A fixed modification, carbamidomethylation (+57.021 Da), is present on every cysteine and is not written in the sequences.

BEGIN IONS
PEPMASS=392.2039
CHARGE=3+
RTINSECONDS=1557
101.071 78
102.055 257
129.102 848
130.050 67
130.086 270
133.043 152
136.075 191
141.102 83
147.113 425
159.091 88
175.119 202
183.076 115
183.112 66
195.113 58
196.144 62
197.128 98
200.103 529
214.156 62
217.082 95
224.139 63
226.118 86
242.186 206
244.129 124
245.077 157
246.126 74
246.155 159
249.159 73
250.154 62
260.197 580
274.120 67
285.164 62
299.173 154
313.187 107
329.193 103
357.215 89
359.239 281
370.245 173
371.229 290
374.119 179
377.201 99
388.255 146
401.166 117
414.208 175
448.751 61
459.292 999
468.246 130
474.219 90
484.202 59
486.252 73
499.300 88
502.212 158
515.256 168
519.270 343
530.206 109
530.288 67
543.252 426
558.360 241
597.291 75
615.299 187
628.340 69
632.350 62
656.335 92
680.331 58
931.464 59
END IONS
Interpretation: RQEELCLAR (firm)
Mods: only the fixed ones
Chemical formula: C47H83N17O16S
Monoisotopic mass: 1173.5924 Da
Precursor error: -2.2 ppm
Explained intensity: 23%
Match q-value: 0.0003
Observed mass: 1173.590 Da
Peak labels:
y1 175.119
y2 246.155
y3 359.239
y4 519.270
y5 632.350
b2 285.164
b3 414.208
b4 543.252
b5 656.335
a4 515.256
a5 628.340
Q immonium 101.071
E immonium 102.055
C(cam) immonium 133.043
Probably mixed in: LKDEEVAQLK, 3+, precursor 391.55. Ions: y1 147.113, b2 242.186, y2 260.197, b3 357.215, y3 388.255, y4 459.292, b4 486.252, y5 558.360, b5 615.299

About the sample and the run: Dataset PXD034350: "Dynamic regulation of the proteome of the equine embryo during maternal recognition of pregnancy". The analysed material came from Equus caballus. The digest was prepared with trypsin. Spectra from Q Exactive HF, fragmentation method HCD.